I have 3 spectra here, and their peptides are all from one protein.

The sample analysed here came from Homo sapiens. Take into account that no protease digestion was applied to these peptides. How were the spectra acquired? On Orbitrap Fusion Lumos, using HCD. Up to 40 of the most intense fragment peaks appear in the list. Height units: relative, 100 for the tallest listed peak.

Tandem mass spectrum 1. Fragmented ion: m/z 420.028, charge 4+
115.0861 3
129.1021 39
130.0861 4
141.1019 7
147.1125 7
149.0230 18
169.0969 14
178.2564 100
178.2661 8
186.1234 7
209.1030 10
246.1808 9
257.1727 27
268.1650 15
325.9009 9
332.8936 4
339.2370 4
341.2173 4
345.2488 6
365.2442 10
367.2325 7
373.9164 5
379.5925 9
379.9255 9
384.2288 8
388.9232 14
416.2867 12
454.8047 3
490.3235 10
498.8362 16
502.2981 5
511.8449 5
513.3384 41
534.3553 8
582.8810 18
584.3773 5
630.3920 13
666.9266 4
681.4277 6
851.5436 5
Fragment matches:
| m/z | ion |
|---|---|
| 147.1125 | y1 +K |
| 246.1808 | y2 +V |
| 345.2488 | y3 +V |
| 416.2867 | y4 +A |
| 513.3384 | y5 +P |
| 257.1727 | y5++ |
| 584.3773 | y6 +A |
| 681.4277 | y7 +P |
| 341.2173 | y7++ |
| 186.1234 | b2 +GK |
| 498.8362 | b10++ |
| 332.8936 | b10+++ |
| 365.2442 | b11+++ +P |
| 582.8810 | b12++ +A |
| 388.9232 | b12+++ |
| 666.9266 | b14++ +PA |
| 129.1021 | y1-H2O |
| 130.0861 | y1-NH3 |
| 169.0969 | b2-NH3 |
| 454.8047 | b9-NH3++ |
| 268.1650 | VAP internal |
| 367.2325 | PAVV internal |
First choice: GKKAKGKKVAPAPAVVK - confident

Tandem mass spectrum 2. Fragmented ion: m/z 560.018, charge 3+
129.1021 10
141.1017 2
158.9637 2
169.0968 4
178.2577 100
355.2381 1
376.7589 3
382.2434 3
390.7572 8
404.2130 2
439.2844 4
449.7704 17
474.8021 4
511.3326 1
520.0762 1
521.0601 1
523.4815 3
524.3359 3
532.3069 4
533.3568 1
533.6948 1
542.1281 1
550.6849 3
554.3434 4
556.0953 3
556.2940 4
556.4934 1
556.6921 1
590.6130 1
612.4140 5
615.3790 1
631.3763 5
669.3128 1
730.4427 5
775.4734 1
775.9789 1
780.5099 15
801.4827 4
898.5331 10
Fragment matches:
| m/z | ion |
|---|---|
| 404.2130 | y3 +KQE |
| 532.3069 | y4 +K |
| 631.3763 | y5 +V |
| 730.4427 | y6 +V |
| 801.4827 | y7 +A |
| 898.5331 | y8 +P |
| 449.7704 | y8++ |
| 775.4734 | y15++ |
| 612.4140 | b6 |
| 355.2381 | b7++ +P |
| 780.5099 | b8 +A |
| 390.7572 | b8++ |
| 439.2844 | b9++ +P |
| 474.8021 | b10++ +A |
| 524.3359 | b11++ +V |
| 169.0968 | b2-NH3 |
| 382.2434 | b8-NH3++ |
| 554.3434 | p-NH3+++ |
| 775.9789 | y15++ M+1 |
First choice: KGKKVAPAPAVVKKQE - confident

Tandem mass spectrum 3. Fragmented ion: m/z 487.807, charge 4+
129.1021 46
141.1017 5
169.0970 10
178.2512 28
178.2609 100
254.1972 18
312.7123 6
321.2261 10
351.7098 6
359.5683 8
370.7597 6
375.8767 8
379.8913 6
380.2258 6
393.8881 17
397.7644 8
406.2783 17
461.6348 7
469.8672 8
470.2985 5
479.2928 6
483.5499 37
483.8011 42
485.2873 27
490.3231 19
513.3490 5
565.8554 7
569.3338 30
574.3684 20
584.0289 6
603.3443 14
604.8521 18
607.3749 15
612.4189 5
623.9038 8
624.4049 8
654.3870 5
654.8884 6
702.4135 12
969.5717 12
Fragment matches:
| m/z | ion |
|---|---|
| 603.3443 | y5 |
| 702.4135 | y6 +V |
| 351.7098 | y6++ |
| 969.5717 | y9 +PAV |
| 485.2873 | y9++ |
| 569.3338 | y11++ +PA |
| 379.8913 | y11+++ |
| 604.8521 | y12++ +A |
| 654.3870 | y13++ +V |
| 479.2928 | y14+++ +K |
| 607.3749 | y18+++ |
| 513.3490 | b5 |
| 321.2261 | b6++ +K |
| 370.7597 | b7++ +V |
| 406.2783 | b8++ +A |
| 490.3231 | b10++ +PA |
| 359.5683 | b11+++ +P |
| 574.3684 | b12++ +A |
| 623.9038 | b13++ +V |
| 312.7123 | b6-NH3++ |
| 397.7644 | b8-NH3++ |
| 565.8554 | b12-NH3++ |
| 483.5499 | p-NH3++++ |
| 141.1017 | AP-CO internal |
| 169.0970 | AP internal |
| 380.2258 | y11+++ M+1 |
| 483.8011 | p-NH3++++ M+1 |
| 624.4049 | b13++ M+1 |
| 654.8884 | y13++ M+1 |
First choice: KAKGKKVAPAPAVVKKQEA - confident

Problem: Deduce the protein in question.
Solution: Large ribosomal subunit protein eL8 (RPL7A, P62424).

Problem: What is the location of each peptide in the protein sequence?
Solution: GKKAKGKKVAPAPAVVK (4-20), KAKGKKVAPAPAVVKKQEA (6-24), KGKKVAPAPAVVKKQE (8-23).

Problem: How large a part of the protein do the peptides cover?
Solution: Coverage: 21 of 266 residues, 8%.